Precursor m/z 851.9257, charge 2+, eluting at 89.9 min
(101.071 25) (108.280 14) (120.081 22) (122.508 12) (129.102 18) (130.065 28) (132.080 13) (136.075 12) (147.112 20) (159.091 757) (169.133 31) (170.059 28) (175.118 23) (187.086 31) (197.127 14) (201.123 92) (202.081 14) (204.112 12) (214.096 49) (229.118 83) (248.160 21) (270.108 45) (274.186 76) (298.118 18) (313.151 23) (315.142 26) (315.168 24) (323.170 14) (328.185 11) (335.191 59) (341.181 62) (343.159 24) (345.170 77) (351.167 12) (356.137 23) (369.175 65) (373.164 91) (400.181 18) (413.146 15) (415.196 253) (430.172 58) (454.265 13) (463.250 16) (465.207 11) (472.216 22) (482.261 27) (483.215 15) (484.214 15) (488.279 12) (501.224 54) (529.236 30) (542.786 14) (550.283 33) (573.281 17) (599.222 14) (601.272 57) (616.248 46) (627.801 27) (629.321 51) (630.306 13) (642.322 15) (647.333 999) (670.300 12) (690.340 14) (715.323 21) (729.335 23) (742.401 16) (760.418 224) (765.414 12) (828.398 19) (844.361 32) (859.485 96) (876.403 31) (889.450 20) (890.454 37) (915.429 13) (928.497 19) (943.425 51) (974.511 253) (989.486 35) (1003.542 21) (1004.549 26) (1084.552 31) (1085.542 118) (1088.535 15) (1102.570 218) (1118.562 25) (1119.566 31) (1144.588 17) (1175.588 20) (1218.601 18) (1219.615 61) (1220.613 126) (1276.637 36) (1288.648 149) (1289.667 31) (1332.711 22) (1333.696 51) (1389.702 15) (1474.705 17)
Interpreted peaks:
ion	m/z
y1 +K	147.11
y2 +T	248.16
y3 +S	335.19
y4 +Q	463.25
y5 +S	550.28
y6 +P	647.33
y7 +I	760.42
y8 +V	859.49
y9 +D	974.51
y10 +Q	1102.57
y11 +W	1288.65
b2 +DI	229.12
b3 +W	415.20
b4 +W	601.27
b5 +Q	729.34
b6 +D	844.36
b7 +V	943.43
y1-H2O	129.10
y6-H2O	629.32
y6-NH3	630.31
y7-H2O	742.40
y10-H2O	1084.55
y10-NH3	1085.54
y10-H2O(2+)	542.79
a2	201.12
a4	573.28
a7	915.43
internal PSQ	313.15
internal WQ	315.14
internal DVI	328.19
internal QDV	343.16
internal WW-CO	345.17
internal WW	373.16
internal PSQS	400.18
internal WQD	430.17
internal WWQ	501.22
internal WQDV	529.24
internal WWQD	616.25
imm Q	101.07
imm W	159.09
Peptide: DIWWQDVIPSQSTK
P(correct): 99%
Chemical formula: C78H115N19O24 | Monoisotopic mass: 1701.8362 Da | Mass error: +0.4 ppm | Intensity explained: 73% | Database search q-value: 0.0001 | Neutral mass: 1701.837 Da | Order taken from the database: D1-I2

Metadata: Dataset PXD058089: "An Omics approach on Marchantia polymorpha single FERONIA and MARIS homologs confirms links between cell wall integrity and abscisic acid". Sample: Marchantia polymorpha. Experimental condition: run type: fraction series; material: thallus with rhizoids; pooled conditions: Tak-1, Tak-2, Mpfer-1, Mpmri-1; extract: strong cation exchange fractionation; fraction: SCX fraction 6. The protease used was trypsin. Precursors were fragmented using HCD; instrument: Q Exactive Plus.